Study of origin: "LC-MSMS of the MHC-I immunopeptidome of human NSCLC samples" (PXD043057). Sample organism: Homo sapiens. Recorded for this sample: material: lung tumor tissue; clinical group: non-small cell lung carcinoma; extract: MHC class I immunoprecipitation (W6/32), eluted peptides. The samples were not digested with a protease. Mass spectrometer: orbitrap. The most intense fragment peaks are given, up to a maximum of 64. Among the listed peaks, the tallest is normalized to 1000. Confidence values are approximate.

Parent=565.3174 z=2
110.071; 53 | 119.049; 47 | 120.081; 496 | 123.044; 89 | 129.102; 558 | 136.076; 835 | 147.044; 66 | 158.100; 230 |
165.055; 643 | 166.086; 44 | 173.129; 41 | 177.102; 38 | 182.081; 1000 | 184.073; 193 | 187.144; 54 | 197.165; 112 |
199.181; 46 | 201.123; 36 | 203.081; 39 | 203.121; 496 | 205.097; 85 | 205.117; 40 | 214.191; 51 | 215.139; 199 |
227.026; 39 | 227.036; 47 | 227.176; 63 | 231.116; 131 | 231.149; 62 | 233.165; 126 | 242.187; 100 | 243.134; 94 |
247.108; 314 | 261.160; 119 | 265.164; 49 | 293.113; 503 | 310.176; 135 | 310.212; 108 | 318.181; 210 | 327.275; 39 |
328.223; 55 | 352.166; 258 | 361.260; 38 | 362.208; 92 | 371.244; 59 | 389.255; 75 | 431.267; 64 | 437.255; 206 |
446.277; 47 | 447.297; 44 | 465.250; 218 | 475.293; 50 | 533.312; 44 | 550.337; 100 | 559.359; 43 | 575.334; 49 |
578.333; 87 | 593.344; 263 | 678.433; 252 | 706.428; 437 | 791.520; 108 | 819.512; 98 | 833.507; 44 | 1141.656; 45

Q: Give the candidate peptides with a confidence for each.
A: KLFGFLLEY
How sure: 99%
Also possible: none

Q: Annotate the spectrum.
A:
Imm-F	120.081
Imm-Y	136.076
y1	182.081
a2	214.191
b2	242.187
y2-H2O	293.113
int(LFG)	318.181
int(FGF)	352.166
a3	361.260
b3-H2O	371.244
b3	389.255
int(GFLL)	431.267
b4	446.277
int(LFGF)	465.250
b5-H2O	575.334
b5	593.344
a6	678.433
b6	706.428
a7	791.520
b7	819.512